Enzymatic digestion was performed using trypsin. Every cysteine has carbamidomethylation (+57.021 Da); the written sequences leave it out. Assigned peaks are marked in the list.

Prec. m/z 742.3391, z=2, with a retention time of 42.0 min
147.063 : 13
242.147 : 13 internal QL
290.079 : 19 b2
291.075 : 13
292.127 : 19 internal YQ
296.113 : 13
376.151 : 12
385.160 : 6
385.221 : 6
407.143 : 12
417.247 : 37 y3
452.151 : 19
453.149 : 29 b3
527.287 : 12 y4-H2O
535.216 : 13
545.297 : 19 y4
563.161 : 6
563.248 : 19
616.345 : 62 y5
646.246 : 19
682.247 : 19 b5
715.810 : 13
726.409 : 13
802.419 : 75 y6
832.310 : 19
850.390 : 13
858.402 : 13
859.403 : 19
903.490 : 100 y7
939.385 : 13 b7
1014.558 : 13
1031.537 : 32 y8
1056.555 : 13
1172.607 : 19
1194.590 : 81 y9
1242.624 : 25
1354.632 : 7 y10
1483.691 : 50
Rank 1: ECYQTWAQLER (confident)
Monoisotopic mass: 1482.6562 Da
Precursor error: +5.0 ppm
Backbone bonds with an ion: 8 of 10
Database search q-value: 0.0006
Precursor neutral mass: 1482.664 Da